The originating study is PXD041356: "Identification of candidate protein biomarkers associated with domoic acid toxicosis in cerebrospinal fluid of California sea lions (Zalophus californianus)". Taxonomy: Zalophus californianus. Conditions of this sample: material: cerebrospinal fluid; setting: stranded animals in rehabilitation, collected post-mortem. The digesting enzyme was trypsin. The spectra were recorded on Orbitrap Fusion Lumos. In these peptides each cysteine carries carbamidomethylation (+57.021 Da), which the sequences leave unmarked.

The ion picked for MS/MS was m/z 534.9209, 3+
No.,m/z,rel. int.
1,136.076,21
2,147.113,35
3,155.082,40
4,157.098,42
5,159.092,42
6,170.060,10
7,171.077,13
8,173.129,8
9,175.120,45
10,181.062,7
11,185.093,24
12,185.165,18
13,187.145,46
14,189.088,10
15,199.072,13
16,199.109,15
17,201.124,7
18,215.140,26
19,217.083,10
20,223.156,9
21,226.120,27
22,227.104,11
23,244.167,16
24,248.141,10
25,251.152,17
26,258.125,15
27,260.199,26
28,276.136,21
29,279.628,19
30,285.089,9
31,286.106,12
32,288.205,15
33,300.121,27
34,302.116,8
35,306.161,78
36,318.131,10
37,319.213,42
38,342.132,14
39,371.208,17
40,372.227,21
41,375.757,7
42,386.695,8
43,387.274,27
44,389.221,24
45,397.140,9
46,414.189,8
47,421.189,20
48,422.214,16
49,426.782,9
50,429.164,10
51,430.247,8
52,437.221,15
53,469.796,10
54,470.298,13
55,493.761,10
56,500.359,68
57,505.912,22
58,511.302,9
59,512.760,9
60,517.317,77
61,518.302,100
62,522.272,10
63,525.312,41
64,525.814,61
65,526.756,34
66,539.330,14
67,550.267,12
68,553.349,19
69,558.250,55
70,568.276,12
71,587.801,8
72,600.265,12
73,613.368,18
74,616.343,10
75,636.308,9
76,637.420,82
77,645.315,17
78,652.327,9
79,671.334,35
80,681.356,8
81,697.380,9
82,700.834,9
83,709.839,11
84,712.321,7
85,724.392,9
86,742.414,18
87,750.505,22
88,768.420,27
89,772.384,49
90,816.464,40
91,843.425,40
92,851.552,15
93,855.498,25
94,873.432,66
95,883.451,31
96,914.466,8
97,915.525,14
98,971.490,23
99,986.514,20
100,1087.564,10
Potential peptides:
1. SPEDSTLTTLHDMR, probability 0.99
Calculated mass: 1601.7355 Da; Precursor mass error: +3.3 ppm; Explained intensity: 27%; Bonds covered: 13 of 13; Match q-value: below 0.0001; Taxon: Zalophus californianus; Residues whose order the peaks leave open: none
Matched peaks: 306.16 is y2+; 873.43 is y7+; 558.25 is y4+; 772.38 is y6+; 175.12 is y1+; 157.10 is a2+; 671.33 is y5+; 185.09 is b2+; 505.91 is y13+++; 986.51 is y8+; 421.19 is y3+; 279.63 is y4++; 645.32 is y11++; 437.22 is y7++; 342.13 is internal PED; 709.84 is y12++; 1087.56 is y9+; 493.76 is y8++; 429.16 is b4+; 700.83 is y12-H2O++; 636.31 is y11-H2O++; 587.80 is y10++; 386.70 is y6++; 712.32 is b7-H2O+
Likely co-fragmented peptide: TLIEAGLPQK, 2+, precursor 535.32. Ions: 147.11 is y1+; 215.14 is b2+; 372.23 is y3+; 613.37 is y6+; 742.41 is y7+; 855.50 is y8+